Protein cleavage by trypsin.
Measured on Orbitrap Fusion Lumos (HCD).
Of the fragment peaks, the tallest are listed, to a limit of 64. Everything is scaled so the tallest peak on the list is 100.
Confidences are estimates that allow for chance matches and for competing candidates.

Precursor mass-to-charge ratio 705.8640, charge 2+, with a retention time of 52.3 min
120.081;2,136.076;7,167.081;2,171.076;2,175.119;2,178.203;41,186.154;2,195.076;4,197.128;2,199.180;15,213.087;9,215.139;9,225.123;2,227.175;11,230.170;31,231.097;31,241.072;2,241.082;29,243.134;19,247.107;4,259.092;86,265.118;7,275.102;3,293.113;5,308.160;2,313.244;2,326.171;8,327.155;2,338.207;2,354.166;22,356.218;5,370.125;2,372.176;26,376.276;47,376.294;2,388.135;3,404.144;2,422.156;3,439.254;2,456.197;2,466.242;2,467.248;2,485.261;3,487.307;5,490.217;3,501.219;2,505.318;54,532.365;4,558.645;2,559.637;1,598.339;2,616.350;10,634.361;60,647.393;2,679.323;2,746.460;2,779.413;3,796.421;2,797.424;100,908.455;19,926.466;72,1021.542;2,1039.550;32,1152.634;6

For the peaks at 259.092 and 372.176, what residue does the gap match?
Delta = 113.084; match: leucine or isoleucine (L/I) (residue mass 113.084).

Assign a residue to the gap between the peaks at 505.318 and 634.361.
A residue mass of 129.043, that of glutamate (E), matches the observed gap of 129.043.

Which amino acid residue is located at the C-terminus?
It is lysine (K).

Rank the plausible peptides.
EELLEYEEK[+229.1629]
Estimated probability: 0.99
Lower-ranked matches: none found

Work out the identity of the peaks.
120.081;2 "?",136.076;7 "Y immonium",167.081;2 "?",171.076;2 "?",175.119;2 "?",178.203;41 "?",186.154;2 "?",195.076;4 "?",197.128;2 "?",199.180;15 "internal LL-CO",213.087;9 "?",215.139;9 "internal EL-CO",225.123;2 "internal EL-H2O",227.175;11 "internal LL",230.170;31 "tag ion",231.097;31 "a(2)",241.072;2 "?",241.082;29 "b(2)-H2O",243.134;19 "internal EL",247.107;4 "?",259.092;86 "b(2)",265.118;7 "internal EY-CO",275.102;3 "internal EY-H2O",293.113;5 "internal EY",308.160;2 "?",313.244;2 "?",326.171;8 "?",327.155;2 "?",338.207;2 "internal ELL-H2O",354.166;22 "b(3)-H2O",356.218;5 "internal ELL",370.125;2 "?",372.176;26 "b(3)",376.276;47 "y(1)",376.294;2 "?",388.135;3 "?",404.144;2 "internal EYE-H2O",422.156;3 "internal EYE",439.254;2 "?",456.197;2 "?",466.242;2 "?",467.248;2 "b(4)-H2O",485.261;3 "b(4)",487.307;5 "y(2)-H2O",490.217;3 "?",501.219;2 "?",505.318;54 "y(2)",532.365;4 "?",558.645;2 "?",559.637;1 "?",598.339;2 "?",616.350;10 "y(3)-H2O",634.361;60 "y(3)",647.393;2 "?",679.323;2 "?",746.460;2 "?",779.413;3 "y(4)-H2O",796.421;2 "?",797.424;100 "y(4)",908.455;19 "y(5)-H2O",926.466;72 "y(5)",1021.542;2 "y(6)-H2O",1039.550;32 "y(6)",1152.634;6 "y(7)"

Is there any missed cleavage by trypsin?
There are none.